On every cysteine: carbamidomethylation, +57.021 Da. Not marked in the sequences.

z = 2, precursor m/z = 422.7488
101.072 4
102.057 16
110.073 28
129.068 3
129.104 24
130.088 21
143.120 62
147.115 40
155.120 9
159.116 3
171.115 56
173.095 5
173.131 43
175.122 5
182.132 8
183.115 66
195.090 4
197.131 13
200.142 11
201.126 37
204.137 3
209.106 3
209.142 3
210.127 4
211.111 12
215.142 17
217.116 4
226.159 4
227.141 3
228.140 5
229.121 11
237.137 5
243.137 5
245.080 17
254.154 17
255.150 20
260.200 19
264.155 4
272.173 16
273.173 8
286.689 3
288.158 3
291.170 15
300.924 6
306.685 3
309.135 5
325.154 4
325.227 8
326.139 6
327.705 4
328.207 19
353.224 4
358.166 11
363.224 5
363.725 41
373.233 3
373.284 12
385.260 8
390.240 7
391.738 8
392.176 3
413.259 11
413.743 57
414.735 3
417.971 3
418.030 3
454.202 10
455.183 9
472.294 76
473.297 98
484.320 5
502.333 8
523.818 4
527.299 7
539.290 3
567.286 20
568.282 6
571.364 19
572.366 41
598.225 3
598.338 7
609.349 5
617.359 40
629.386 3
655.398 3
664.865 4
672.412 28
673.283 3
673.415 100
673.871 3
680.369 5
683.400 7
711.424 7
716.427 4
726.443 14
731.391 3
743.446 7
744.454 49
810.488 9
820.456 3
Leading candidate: QVDELLK (confidence 99%)
Mods: none | Chemical formula: C37H65N9O13 | Precursor mass error: +15.2 ppm | Explained intensity: 22% | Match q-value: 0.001 | Observed mass: 843.483 Da | Residues whose order the peaks leave open: none
Fragment ions: 101.07 (a1); 102.06 (E immonium); 129.10 (y1-H2O); 130.09 (y1-NH3); 147.12 (y1); 200.14 (a2); 210.13 (b2-H2O); 211.11 (b2-NH3); 228.14 (b2); 260.20 (y2); 325.15 (b3-H2O); 326.14 (b3-NH3); 373.28 (y3); 413.74 (prec-H2O(2+)); 454.20 (b4-H2O); 455.18 (b4-NH3); 484.32 (y4-H2O); 502.33 (y4); 567.29 (b5-H2O); 617.36 (y5); 680.37 (b6-H2O); 716.43 (y6)
Probable second peptide in the scan: VELENGHVVLAHVSGK (4+), giving 204.14 (y2); 229.12 (b2); 291.17 (y3); 390.24 (y4); 527.30 (y5); 598.34 (y6); 711.42 (y7); 810.49 (y8)

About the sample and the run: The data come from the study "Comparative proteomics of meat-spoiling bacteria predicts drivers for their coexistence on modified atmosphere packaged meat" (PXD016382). Experimental condition: material: bacterial cells; medium: meat simulation medium; time: exponential growth phase. Digestion of the proteins employed trypsin. Acquisition details: instrument Q Exactive HF-X, fragmentation HCD.